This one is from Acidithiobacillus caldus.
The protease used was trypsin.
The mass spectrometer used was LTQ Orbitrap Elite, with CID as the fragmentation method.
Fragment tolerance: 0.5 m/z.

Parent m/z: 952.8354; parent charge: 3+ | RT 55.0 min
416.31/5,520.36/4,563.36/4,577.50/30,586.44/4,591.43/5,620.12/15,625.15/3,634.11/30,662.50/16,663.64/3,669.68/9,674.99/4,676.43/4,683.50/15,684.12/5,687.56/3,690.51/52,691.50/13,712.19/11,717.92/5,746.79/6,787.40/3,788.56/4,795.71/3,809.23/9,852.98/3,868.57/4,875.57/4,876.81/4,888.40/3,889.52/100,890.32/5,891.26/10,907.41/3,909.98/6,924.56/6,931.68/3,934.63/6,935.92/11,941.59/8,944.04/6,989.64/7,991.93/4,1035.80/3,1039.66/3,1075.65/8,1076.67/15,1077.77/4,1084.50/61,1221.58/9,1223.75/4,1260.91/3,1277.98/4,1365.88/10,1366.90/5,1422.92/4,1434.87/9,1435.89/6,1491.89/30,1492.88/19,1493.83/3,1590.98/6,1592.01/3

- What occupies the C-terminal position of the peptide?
  R, arginine.

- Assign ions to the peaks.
  586.44  y5
687.56  y6
788.56  y7
875.57  y8
989.64  y9
1076.67  y10
1223.75  y11
669.68  y12++
1434.87  y13
717.92  y13++
1491.89  y14
1590.98  y15
1084.50  y20++
520.36  b4
591.43  b5
690.51  b6
924.56  b8
1039.66  b9
577.50  b10++
634.11  b11++
1365.88  b12
683.50  b12++
1422.92  b13
712.19  b13++
891.26  b16++
934.63  b17++
1221.58  b23++
1277.98  b24++
662.50  a6
691.50  b6 M+1
1077.77  y10 M+1
1366.90  b12 M+1
1435.89  y13 M+1
1492.88  y14 M+1
1592.01  y15 M+1

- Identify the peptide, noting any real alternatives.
  RYISAVPHDNLVGPNFSNSTTGIIQR
Confidence: very strong, 99%
Runners-up: none

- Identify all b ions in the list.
  b4, b5, b6, b8, b9, b10, b11, b12, b13, b16, b17, b23 and b24.

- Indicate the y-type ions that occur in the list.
  y5, y6, y7, y8, y9, y10, y11, y12, y13, y14, y15 and y20.